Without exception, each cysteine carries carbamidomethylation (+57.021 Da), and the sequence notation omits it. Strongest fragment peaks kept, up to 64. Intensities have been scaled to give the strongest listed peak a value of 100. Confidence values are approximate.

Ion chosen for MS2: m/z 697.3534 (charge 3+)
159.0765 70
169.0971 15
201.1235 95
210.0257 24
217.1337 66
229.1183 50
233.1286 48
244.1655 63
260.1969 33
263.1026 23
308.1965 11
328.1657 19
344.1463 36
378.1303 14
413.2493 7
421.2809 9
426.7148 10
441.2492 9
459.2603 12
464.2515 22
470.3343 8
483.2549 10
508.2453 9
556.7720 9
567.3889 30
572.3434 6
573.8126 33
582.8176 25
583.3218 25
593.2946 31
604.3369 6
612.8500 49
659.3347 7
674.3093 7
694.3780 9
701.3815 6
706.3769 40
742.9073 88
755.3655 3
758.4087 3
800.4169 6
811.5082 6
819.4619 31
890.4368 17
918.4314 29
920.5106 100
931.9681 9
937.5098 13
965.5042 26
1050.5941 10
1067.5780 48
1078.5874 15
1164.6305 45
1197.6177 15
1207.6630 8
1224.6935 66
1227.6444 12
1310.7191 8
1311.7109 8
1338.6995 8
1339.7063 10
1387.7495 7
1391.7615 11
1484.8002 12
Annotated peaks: a2 201.1235, b2 229.1183, y2 260.1969, internal PPI 308.1965, b3 344.1463, internal DFD 378.1303, internal PPII 421.2809, y4 470.3343, y5 567.3889, y10-NH3^2 604.3369, y10^2 612.8500, internal PYPCR 674.3093, y11^2 694.3780, y12^2 742.9073, internal PCRPFP 755.3655, y13^2 800.4169, y7 811.5082, y10-NH3 1207.6630, y10 1224.6935, y11 1387.7495, y12 1484.8002
Putative IDs: {"VEDFDPYPCRPFPPIIK": 0.99}
Calculated monoisotopic mass: 2089.0343 Da; Mass error: +2.0 ppm; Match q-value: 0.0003; Order not fixed by the main ion series: V1-E2, P8-R10, P11-F12, P14-I15, I16-K17
Likely interfering peptide: SAAPFTLIEGYPK (2+), giving b2 159.0765, y2 244.1655, y4 464.2515, y5 593.2946, y6 706.3769, y7 819.4619, y8 920.5106, y9 1067.5780, y10 1164.6305

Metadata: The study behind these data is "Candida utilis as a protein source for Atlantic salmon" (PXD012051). This one is from Salmo salar. Sample details: material: blood plasma. Digestion was done with trypsin. For these measurements the instrument was Q Exactive.